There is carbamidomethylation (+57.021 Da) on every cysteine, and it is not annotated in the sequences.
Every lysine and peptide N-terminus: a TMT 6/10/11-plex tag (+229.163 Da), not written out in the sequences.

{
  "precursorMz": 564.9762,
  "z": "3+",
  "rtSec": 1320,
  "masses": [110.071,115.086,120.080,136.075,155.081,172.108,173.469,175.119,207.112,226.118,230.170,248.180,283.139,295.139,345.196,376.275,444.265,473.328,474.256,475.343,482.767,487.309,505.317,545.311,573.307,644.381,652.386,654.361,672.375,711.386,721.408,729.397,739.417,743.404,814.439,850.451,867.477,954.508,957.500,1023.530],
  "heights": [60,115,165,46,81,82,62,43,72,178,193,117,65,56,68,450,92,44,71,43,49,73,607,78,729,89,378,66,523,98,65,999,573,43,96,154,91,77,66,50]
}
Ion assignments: 376.275 is y1, 505.317 is y2, 652.386 is y3, 739.417 is y4, 867.477 is y5, 482.767 is y6++, 345.196 is b1, 444.265 is b2, 573.307 is b3, 672.375 is b4, 729.397 is b5, 954.508 is b7, 487.309 is y2-H2O, 721.408 is y4-H2O, 850.451 is y5-NH3, 474.256 is y6-NH3++, 654.361 is b4-H2O, 711.386 is b5-H2O, 1023.530 is b8-H2O, 545.311 is a3, 644.381 is a4, 155.081 is internal GP, 226.118 is internal PQ, 283.139 is internal GPQ, 120.080 is imm F, 230.170 is intact tag
Proposed peptides:
1) DVEVGPQSFEK: 99%
Molecular formula: C70[13C]8H123N15[15N]2O24
Monoisotopic mass: 1691.9136 Da
Precursor error: -4.0 ppm
From protein: non-specific serine/threonine protein kinase (CTHT_0005670, G0RY73)
Protein's organism: Chaetomium thermophilum

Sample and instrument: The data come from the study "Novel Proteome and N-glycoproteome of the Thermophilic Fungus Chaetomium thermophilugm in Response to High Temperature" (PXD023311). The sample is from Thermochaetoides thermophila. Experimental condition: strain: CGMCC 3.17990; material: mycelium; medium: CCM medium; time: 3 days growth; temperature: 30, 50 and 55 °C mixed in one TMT set; fraction: 9. Peptides were produced with trypsin as the protease. The measurements used Q Exactive Plus as the mass spectrometer and HCD for fragmentation.